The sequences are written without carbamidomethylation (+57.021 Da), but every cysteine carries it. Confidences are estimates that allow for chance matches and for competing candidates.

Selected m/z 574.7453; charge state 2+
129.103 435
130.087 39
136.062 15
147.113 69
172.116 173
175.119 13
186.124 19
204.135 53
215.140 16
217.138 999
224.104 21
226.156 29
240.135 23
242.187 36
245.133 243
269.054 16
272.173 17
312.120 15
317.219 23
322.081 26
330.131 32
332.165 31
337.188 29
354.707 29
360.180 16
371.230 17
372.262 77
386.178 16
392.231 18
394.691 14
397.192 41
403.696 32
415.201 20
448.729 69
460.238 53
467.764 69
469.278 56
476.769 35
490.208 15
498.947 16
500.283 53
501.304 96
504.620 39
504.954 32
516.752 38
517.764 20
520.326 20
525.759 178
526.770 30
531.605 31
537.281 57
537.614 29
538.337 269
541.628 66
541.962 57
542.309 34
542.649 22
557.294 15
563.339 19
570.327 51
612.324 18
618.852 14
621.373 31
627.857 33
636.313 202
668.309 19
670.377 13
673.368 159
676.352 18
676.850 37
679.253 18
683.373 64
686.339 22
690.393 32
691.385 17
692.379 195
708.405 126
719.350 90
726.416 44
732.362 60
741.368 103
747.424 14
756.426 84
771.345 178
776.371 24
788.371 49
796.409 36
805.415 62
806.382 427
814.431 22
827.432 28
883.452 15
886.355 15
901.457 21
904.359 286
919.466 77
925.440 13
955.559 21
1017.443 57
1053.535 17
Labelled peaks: 147.11 -> y1 +K, 372.26 -> y3 +PK, 636.31 -> y5 +PS(+79.97), 904.36 -> y7 +ST(+79.97), 1017.44 -> y8 +I, 245.13 -> b2 +MI, 332.17 -> b3 +S, 129.10 -> y1-H2O, 130.09 -> y1-NH3, 538.34 -> y5-H3PO4, 719.35 -> y6-H3PO4, 360.18 -> y6-H3PO4(2+), 806.38 -> y7-H3PO4, 886.36 -> y7-H2O, 403.70 -> y7-H3PO4(2+), 919.47 -> y8-H3PO4, 460.24 -> y8-H3PO4(2+), 415.20 -> b4-H3PO4, 679.25 -> b6-H3PO4, 217.14 -> a2, 525.76 -> p-H3PO4(2+), 226.16 -> PK internal, 269.05 -> ST(+79.97) internal, 490.21 -> PS(+79.97)PK internal
Proposed peptide: MIST(+79.97)PS(+79.97)PKK (prob. 99%)
Modified residues: phosphorylation on T4 and phosphorylation on S6; Chemical formula: C43H79N11O19P2S; Error: +0.9 ppm; Precursor neutral mass: 1147.476 Da; Order not fixed by the main ion series: P5-S6, P7-K8

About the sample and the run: Species listed for the study: Saccharomyces cerevisiae and Homo sapiens. Experimental condition: extract: phosphopeptides (Fe(III)-IMAC enrichment). The spectra were recorded on Orbitrap Fusion Lumos.